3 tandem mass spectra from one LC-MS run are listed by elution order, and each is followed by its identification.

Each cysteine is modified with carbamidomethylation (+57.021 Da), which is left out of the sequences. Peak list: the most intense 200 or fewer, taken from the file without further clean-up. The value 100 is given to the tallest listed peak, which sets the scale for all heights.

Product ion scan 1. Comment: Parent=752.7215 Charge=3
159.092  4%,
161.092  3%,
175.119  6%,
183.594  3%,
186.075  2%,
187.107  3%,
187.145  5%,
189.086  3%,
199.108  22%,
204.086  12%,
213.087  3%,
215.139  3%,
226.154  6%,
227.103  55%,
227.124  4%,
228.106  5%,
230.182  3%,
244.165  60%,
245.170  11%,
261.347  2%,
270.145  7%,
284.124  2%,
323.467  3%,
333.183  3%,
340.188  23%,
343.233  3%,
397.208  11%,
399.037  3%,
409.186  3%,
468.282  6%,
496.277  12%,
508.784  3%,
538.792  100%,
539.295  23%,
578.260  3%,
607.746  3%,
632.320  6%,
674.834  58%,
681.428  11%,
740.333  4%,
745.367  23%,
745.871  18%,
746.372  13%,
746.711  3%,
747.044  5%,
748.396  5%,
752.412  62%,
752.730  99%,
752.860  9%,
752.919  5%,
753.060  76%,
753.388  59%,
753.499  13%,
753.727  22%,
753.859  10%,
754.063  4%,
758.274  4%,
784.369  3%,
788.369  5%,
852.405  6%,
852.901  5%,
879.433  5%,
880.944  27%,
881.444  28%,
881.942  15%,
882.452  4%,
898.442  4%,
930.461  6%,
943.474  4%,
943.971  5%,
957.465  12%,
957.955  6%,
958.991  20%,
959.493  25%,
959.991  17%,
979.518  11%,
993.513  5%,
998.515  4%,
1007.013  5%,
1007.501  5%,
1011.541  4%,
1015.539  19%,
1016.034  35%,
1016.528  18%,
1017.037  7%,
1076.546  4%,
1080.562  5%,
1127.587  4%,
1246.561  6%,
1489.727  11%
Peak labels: [(244.165, "y2"), (343.233, "y3"), (681.428, "y7"), (1011.541, "y10"), (632.320, "y12++"), (1489.727, "y14"), (745.367, "y14++"), (880.944, "y17++"), (958.991, "y19++"), (1015.539, "y20++"), (227.103, "b2"), (340.188, "b3"), (397.208, "b4"), (496.277, "b5"), (993.513, "b10"), (788.369, "b15++"), (852.405, "b17++"), (957.465, "b19++"), (226.154, "y2-H2O"), (199.108, "a2"), (468.282, "a5"), (747.044, "p-NH3+++"), (187.145, "internal TL-CO"), (215.139, "internal TL"), (228.106, "b2 isotope"), (245.170, "y2 isotope"), (745.871, "y14++ isotope"), (746.372, "y14++ 2nd isotope"), (852.901, "b17++ isotope"), (881.444, "y17++ isotope"), (881.942, "y17++ 2nd isotope"), (959.493, "y19++ isotope"), (959.991, "y19++ 2nd isotope"), (1016.034, "y20++ isotope"), (1016.528, "y20++ 2nd isotope"), (1017.037, "y20++ 3rd isotope")]
ID: PELGVGTLPEHDSQDAGPIVPK
Estimated confidence: confident, 99%
Monoisotopic mass: 2255.1434 Da
Observed mass: 2255.143 Da
Order not fixed by the main ion series: P1-E2, G6-L8, P9-E10, H11-D12, S13-D15, A16-G17, P18-I19, P21-K22

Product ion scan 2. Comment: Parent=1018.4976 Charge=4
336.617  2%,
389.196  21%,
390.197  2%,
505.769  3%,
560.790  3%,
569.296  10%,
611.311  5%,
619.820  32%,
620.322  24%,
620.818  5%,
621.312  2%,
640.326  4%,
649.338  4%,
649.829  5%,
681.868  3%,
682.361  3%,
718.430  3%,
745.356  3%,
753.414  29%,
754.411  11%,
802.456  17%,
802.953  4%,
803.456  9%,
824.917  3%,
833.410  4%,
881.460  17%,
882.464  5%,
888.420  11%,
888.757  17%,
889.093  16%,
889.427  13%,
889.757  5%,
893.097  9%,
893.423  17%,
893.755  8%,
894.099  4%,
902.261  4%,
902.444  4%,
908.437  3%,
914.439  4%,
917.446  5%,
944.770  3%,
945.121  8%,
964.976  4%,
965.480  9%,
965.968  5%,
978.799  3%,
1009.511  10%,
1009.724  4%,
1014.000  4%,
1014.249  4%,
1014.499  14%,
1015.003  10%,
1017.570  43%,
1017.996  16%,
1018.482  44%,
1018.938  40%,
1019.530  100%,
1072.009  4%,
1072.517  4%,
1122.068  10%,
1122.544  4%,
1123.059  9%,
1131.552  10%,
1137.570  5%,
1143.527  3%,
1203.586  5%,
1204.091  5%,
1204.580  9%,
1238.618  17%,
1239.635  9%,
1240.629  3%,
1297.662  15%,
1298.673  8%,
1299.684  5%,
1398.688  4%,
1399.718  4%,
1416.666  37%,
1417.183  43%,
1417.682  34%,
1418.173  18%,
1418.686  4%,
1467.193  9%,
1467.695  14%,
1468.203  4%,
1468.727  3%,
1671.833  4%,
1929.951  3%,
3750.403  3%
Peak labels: [(1297.662, "y12"), (649.338, "y12++"), (1398.688, "y13"), (1671.833, "y16"), (964.976, "y19++"), (1014.499, "y20++"), (1122.068, "y22++"), (1203.586, "y23++"), (1416.666, "y27++"), (944.770, "y27+++"), (1467.193, "y28++"), (389.196, "b3"), (640.326, "b6"), (753.414, "b7"), (881.460, "b8"), (1009.511, "b9"), (1137.570, "b10"), (569.296, "b10++"), (1238.618, "b11"), (619.820, "b11++"), (914.439, "b16++"), (560.790, "b10-NH3++"), (611.311, "b11-NH3++"), (1014.000, "p-NH3++++"), (390.197, "b3 isotope"), (620.322, "b11++ isotope"), (620.818, "b11++ 2nd isotope"), (754.411, "b7 isotope"), (882.464, "b8 isotope"), (965.480, "y19++ isotope"), (1014.249, "p-NH3++++ isotope"), (1015.003, "y20++ isotope"), (1204.091, "y23++ isotope"), (1298.673, "y12 isotope"), (1299.684, "y12 2nd isotope"), (1467.695, "y28++ isotope"), (1468.203, "y28++ 2nd isotope")]
ID: RMTPPGIQQQTPDDVYSQVGTVSADTPPPHHGLQTSVQ isolated at M+1
Estimated confidence: probable, 90%
Monoisotopic mass: 4068.9600 Da
Observed mass: 4069.961 Da (M+1 peak)
Order not fixed by the main ion series: R1-T3, P4-G6, P12-V15, S17-Q18, G20-V22, S23-D25, P27-Q38

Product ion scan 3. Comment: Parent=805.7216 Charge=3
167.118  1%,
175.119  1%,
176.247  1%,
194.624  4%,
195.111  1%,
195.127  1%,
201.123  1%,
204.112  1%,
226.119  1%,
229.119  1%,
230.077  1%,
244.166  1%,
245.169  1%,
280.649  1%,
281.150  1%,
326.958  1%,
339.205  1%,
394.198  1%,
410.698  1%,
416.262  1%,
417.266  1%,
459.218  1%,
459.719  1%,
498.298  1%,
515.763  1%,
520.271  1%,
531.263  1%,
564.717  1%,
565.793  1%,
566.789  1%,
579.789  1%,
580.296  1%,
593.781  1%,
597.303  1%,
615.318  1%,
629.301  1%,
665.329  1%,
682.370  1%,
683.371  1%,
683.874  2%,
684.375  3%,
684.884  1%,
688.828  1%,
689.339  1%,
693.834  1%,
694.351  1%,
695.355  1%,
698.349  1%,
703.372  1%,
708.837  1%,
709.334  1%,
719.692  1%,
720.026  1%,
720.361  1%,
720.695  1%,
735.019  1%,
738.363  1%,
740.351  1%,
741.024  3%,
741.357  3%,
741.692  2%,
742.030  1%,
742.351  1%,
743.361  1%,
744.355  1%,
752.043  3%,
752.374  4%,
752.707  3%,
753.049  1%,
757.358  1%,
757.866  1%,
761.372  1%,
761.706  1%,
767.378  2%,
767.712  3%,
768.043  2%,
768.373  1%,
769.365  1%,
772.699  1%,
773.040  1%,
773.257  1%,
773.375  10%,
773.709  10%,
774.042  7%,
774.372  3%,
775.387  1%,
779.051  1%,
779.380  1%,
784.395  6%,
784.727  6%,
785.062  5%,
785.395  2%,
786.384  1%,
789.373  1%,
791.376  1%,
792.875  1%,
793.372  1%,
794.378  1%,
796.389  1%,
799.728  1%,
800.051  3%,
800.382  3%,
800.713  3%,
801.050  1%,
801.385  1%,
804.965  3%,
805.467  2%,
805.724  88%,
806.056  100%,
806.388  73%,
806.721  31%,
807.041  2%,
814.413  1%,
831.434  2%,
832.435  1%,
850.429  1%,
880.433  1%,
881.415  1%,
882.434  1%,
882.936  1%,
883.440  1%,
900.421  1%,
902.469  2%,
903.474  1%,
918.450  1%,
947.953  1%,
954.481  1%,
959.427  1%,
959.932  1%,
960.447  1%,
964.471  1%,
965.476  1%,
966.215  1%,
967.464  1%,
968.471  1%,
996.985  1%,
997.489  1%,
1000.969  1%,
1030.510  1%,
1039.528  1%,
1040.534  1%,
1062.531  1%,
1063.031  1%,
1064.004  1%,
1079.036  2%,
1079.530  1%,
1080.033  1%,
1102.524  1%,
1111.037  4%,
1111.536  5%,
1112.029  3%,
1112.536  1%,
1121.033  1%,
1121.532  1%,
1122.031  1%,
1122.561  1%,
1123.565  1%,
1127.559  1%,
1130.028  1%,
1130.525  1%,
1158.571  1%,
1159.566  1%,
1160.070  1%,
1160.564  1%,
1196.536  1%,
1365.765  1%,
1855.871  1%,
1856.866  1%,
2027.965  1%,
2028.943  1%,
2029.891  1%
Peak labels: [(175.119, "y1"), (416.262, "y3"), (703.372, "y6"), (831.434, "y7"), (902.469, "y8"), (1039.528, "y9"), (520.271, "y9++"), (593.781, "y10++"), (629.301, "y11++"), (882.434, "y15++"), (996.985, "y18++"), (1111.037, "y20++"), (741.024, "y20+++"), (1159.566, "y21++"), (773.375, "y21+++"), (195.111, "b2"), (789.373, "b8"), (459.218, "b9++"), (1030.510, "b10"), (515.763, "b10++"), (1158.571, "b11"), (579.789, "b11++"), (688.828, "b13++"), (757.358, "b14++"), (792.875, "b15++"), (900.421, "b17++"), (1121.033, "b21++"), (814.413, "y7-NH3"), (1122.561, "y10-CH4SO"), (597.303, "y11-CH4SO++"), (850.429, "y15-CH4SO++"), (1079.036, "y20-CH4SO++"), (1102.524, "y20-NH3++"), (1127.559, "y21-CH4SO++"), (167.118, "a2"), (761.372, "a8"), (784.395, "p-CH4SO+++"), (799.728, "p-H2O+++"), (800.051, "p-NH3+++"), (805.724, "p+++"), (417.266, "y3 isotope"), (459.719, "b9++ isotope"), (741.357, "y20+++ isotope"), (741.692, "y20+++ 2nd isotope"), (742.030, "y20+++ 3rd isotope"), (757.866, "b14++ isotope"), (773.709, "y21+++ isotope"), (774.042, "y21+++ 2nd isotope"), (774.372, "y21+++ 3rd isotope"), (784.727, "p-CH4SO+++ isotope"), (785.062, "p-CH4SO+++ 2nd isotope"), (785.395, "p-CH4SO+++ 3rd isotope"), (793.372, "b15++ isotope"), (800.382, "p-NH3+++ isotope"), (800.713, "p-NH3+++ 2nd isotope"), (801.050, "p-NH3+++ 3rd isotope"), (806.056, "p+++ isotope"), (806.388, "p+++ 2nd isotope"), (806.721, "p+++ 3rd isotope"), (832.435, "y7 isotope"), (882.936, "y15++ isotope"), (883.440, "y15++ 2nd isotope"), (903.474, "y8 isotope"), (997.489, "y18++ isotope"), (1040.534, "y9 isotope"), (1079.530, "y20-CH4SO++ isotope"), (1080.033, "y20-CH4SO++ 2nd isotope"), (1111.536, "y20++ isotope"), (1112.029, "y20++ 2nd isotope"), (1112.536, "y20++ 3rd isotope"), (1121.532, "b21++ isotope"), (1122.031, "b21++ 2nd isotope"), (1123.565, "y10-CH4SO isotope"), (1160.070, "y21++ isotope"), (1160.564, "y21++ 2nd isotope")]
ID: PPPMSAAHQLQAM[+15.9949]HAQSAELQR
Estimated confidence: probable, 90%
Monoisotopic mass: 2414.1583 Da
Observed mass: 2414.143 Da
Order not fixed by the main ion series: P3-M4, S5-A7, A18-E19, L20-Q21

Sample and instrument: The sample material stems from Homo sapiens. Recorded for this sample: strain: U2OS; extract: His10-SUMO-2 conjugate purification (denaturing). For these spectra the fragmentation method was HCD.